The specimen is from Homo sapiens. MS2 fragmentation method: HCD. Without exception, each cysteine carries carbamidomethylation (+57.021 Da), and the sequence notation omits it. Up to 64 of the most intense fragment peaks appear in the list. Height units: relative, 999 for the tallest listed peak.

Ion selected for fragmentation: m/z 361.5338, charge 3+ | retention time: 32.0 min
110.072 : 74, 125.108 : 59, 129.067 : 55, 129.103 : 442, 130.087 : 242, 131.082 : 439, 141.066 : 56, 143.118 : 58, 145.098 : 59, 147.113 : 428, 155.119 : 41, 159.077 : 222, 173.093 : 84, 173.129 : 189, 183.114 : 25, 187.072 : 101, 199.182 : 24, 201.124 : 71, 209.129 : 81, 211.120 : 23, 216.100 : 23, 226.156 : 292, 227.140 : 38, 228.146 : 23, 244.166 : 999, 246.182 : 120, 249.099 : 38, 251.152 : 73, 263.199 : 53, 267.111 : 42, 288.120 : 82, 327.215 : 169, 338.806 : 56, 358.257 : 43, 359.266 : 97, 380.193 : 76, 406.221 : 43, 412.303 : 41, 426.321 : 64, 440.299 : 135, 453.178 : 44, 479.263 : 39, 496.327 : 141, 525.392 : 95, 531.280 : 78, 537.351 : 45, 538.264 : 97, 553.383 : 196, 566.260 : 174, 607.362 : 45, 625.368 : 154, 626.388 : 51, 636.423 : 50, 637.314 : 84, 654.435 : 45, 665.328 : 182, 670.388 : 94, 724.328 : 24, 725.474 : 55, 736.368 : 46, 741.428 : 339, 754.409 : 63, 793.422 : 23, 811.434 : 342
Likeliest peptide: LSAGEEHLVK (prob. 99%)
PTMs: none; Monoisotopic mass: 1081.5768 Da; Mass error: +2.6 ppm; Matched intensity: 48%; Bond coverage: 8 of 9; From protein: KIF-binding protein (KIFBP, Q96EK5); Organism: Homo sapiens; Order not fixed by the main ion series: L1-S2
What each peak is: 147.113: y1+, 246.182: y2+, 359.266: y3+, 496.327: y4+, 625.368: y5+, 754.409: y6+, 811.434: y7+, 406.221: y7++, 201.124: b2+, 724.328: b7+, 129.103: y1-H2O+, 130.087: y1-NH3+, 607.362: y5-H2O+, 793.422: y7-H2O+, 183.114: b2-H2O+, 173.129: a2+, 244.166: a3+, 216.100: SAG internal, 380.193: EHL internal, 453.178: GEEH internal, 479.263: EHLV internal, 110.072: imm. H